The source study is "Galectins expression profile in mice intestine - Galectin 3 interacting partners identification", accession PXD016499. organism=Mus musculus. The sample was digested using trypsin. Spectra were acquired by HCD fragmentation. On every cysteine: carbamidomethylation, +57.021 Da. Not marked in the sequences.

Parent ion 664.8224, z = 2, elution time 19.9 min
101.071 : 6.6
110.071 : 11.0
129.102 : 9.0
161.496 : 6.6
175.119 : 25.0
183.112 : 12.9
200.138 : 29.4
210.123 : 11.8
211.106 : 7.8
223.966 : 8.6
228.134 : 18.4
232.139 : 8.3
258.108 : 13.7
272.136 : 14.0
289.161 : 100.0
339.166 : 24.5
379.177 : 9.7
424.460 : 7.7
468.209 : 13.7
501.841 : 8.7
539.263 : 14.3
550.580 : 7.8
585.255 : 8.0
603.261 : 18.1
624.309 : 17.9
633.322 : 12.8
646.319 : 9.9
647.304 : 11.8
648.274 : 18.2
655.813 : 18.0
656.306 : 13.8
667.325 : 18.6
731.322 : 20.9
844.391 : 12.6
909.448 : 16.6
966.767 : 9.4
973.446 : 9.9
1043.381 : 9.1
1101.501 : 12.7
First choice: QVQEIQSHM[Oxidation]GR
Assignment confidence: high, 99%
Could also be: none
Molecular formula: C53H89N19O19S
Monoisotopic mass: 1327.6303 Da
Precursor mass error: -0.0 ppm
Species: Mus musculus
Precursor neutral mass: 1327.630 Da
Stretches of unproven order: Q1-V2, S7-H8
Matched peaks: 101.07 -> a1, 110.07 -> Imm-H, 175.12 -> y1, 200.14 -> a2, 210.12 -> b2-H2O, 211.11 -> b2-NH3, 228.13 -> b2, 232.14 -> y2, 258.11 -> int QE, 339.17 -> b3-NH3, 379.18 -> y3, 468.21 -> b4-NH3, 539.26 -> y5-CH4SO, 585.26 -> y5-H2O, 603.26 -> y5, 655.81 -> precursor-H2O²⁺, 656.31 -> precursor-NH3²⁺, 667.33 -> y6-CH4SO, 731.32 -> y6, 844.39 -> y7, 909.45 -> y8-CH4SO, 973.45 -> y8, 1101.50 -> y9